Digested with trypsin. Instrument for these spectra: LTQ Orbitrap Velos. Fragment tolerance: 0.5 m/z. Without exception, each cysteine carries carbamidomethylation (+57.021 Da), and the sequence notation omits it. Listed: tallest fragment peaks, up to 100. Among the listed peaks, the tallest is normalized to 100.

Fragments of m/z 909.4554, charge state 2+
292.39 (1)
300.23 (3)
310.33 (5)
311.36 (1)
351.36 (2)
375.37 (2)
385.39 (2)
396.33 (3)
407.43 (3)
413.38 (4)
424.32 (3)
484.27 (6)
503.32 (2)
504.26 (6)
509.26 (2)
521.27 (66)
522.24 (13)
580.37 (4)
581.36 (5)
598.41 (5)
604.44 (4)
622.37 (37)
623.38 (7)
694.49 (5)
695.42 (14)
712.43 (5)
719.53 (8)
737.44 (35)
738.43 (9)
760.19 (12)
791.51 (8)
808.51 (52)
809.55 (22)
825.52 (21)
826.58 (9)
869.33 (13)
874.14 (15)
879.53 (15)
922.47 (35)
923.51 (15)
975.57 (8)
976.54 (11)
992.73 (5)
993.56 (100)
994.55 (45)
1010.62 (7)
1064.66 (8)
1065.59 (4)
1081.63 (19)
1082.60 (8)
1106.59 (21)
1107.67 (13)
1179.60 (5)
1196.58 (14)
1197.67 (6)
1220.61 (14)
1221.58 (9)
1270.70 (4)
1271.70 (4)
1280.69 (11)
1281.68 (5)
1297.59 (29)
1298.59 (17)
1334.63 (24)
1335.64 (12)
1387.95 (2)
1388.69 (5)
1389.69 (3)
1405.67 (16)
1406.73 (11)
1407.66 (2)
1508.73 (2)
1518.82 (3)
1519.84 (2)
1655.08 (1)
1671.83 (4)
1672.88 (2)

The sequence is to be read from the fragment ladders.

The precursor has m/z 909.4554 and charge 2+, which gives a neutral mass of 1816.896 Da.

With water plus a proton (19.018) as the starting point, the y ladder from the C-terminus reads:
y2 310.33: +291.31 = possibly C(+57.02) + M, or K/Q + Y (order not shown)
y3 424.32: +113.99 = N
y4 521.27: +96.95 = P
y5 622.37: +101.10 = T
y6 737.44: +115.07 = D
y7 808.51: +71.07 = A
y8 922.47: +113.96 = N
y9 993.56: +71.09 = A
y10 1106.59: +113.03 = L/I
y11 1220.61: +114.02 = N
y12 1334.63: +114.02 = N
y13 1405.67: +71.04 = A
y14 1518.82: +113.15 = L/I
Spacing between the final y ion and MH+: 299.08 = possibly L/I + W (order not shown)

b-ion ladder, read starting at the N-terminus, from a single proton (1.007):
b? 300.23: +299.22 = possibly L/I + W (order not shown)
b? 413.38: +113.15 = L/I
b? 484.27: +70.89 = A
b? 598.41: +114.14 = N
b? 712.43: +114.02 = N
b? 825.52: +113.09 = L/I
b? 1010.62: +185.10 = possibly A + N, or G + K/Q (order not shown)
b? 1081.63: +71.01 = A
b? 1196.58: +114.95 = D
b? 1297.59: +101.01 = T
b? 1508.73: +211.14 = possibly N + P (order not shown)
b? 1671.83: +163.10 = Y
Delta mass, final b ion to full peptide (MH+ minus water): 128.06 = K/Q

Combined: [gap 299.22]LANNLANADTPNY(K/Q). These steps give only the mass of each gap. L = Leu or Ile.

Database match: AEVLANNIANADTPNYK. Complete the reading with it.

AEV accounts for the 299.22 gap (calc. 299.148).
Its calculated mass is 1816.896 Da, and the precursor gives 1816.896.

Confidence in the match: 0.99
Ion assignments: b3 (300.23), y2 (310.33), a4 (385.39), b4 (413.38), y3 (424.32), b5 (484.27), y4-H2O (503.32), y4-NH3 (504.26), y4 (521.27), y4 13C (522.24), b6-H2O (580.37), b6-NH3 (581.36), b6 (598.41), y5-H2O (604.44), y5 (622.37), y5 13C (623.38), b7-NH3 (695.42), b7 (712.43), y6 (737.44), y6 13C (738.43), y14++ (760.19), y7-NH3 (791.51), y7 (808.51), y7 13C (809.55), b8 (825.52), b8 13C (826.58), y16++ (874.14), b9-NH3 (879.53), y8 (922.47), y8 13C (923.51), y9-H2O (975.57), y9-NH3 (976.54), y9 (993.56), y9 13C (994.55), b10 (1010.62), b11-NH3 (1064.66), b11-NH3 13C (1065.59), b11 (1081.63), b11 13C (1082.60), y10 (1106.59), y10 13C (1107.67), b12-NH3 (1179.60), b12 (1196.58), b12 13C (1197.67), y11 (1220.61), y11 13C (1221.58), b13-NH3 (1280.69), b13-NH3 13C (1281.68), b13 (1297.59), b13 13C (1298.59), y12 (1334.63), y12 13C (1335.64), y13-NH3 (1388.69), y13-NH3 13C (1389.69), y13 (1405.67), y13 13C (1406.73), b15 (1508.73), y14 (1518.82), y14 13C (1519.84), b16 (1671.83), b16 13C (1672.88)